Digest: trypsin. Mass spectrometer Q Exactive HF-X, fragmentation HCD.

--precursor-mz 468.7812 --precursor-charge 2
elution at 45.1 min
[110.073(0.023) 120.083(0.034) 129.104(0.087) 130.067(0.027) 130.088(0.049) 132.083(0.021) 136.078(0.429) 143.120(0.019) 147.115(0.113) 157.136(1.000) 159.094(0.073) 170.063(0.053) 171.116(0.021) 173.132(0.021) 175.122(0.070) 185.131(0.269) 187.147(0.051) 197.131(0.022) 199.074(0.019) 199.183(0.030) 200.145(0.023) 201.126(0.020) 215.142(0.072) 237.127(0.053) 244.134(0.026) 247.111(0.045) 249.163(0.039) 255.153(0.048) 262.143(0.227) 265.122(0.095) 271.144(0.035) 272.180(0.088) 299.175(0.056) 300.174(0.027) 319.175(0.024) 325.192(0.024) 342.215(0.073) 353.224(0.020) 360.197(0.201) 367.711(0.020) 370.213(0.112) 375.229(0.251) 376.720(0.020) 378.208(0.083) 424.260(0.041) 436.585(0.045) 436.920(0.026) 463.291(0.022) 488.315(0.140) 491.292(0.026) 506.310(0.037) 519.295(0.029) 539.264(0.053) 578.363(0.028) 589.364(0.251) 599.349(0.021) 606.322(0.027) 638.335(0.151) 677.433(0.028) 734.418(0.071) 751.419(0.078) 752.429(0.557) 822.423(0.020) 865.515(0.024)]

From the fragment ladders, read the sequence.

For precursor m/z 468.7812 and charge 2+: neutral mass 935.548 Da.

Beginning at water plus a proton (19.018), read the y ions from the C-terminus:
y1 147.115: +128.097 = K
y2 262.143: +115.028 = D
y3 375.229: +113.086 = L/I
y4 488.315: +113.086 = L/I
y5 589.364: +101.049 = T
y6 752.429: +163.065 = Y
y7 865.515: +113.086 = L/I
Delta (MH+ - last y): 71.04 = A

The peptide comes out as ALYTIIDK, calculated mass 935.533 Da. Caveat: nothing in these steps tells L from I.

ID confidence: 99%
Ion assignments:
y1-H2O+	129.104
y1-NH3+	130.088
imm(Y)	136.078
y1+	147.115
a2+	157.136
b2+	185.131
internal-TI-CO	187.147
internal-TI-H2O	197.131
internal-TI	215.142
internal-YT-CO	237.127
y2-H2O+	244.134
internal-YT-H2O	247.111
y2+	262.143
internal-YT	265.122
internal-LYT-H2O	360.197
y6-H2O++	367.711
y3+	375.229
y6++	376.720
internal-LYT	378.208
y7-H2O++	424.260
y4+	488.315
internal-LYTI	491.292
y5+	589.364
y6-H2O+	734.418
y6+	752.429
y7+	865.515